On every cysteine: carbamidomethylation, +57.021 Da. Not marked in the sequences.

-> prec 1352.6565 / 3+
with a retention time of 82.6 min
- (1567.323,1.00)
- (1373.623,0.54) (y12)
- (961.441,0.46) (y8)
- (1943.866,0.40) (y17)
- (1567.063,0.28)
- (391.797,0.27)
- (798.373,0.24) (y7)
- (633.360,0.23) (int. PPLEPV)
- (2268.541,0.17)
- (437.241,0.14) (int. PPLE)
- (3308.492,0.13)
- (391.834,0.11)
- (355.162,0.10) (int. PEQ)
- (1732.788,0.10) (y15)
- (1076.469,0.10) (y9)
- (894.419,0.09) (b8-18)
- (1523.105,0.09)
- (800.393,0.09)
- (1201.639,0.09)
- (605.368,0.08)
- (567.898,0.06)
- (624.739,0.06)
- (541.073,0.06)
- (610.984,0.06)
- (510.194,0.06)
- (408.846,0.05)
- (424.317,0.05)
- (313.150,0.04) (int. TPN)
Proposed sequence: TLVSCFGFPPLEPVPEQITPNPDFPTVN(+0.98)YPNPEEGR - low
Measured neutral mass: 4054.948 Da

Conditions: The sample was taken from Schistosoma mansoni. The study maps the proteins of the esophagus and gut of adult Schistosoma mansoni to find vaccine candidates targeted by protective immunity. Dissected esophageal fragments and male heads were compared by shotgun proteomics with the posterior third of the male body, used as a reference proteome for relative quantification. Sample conditions: material: esophageal fragment; time: adult, 45 days after mouse infection. Digestion: trypsin.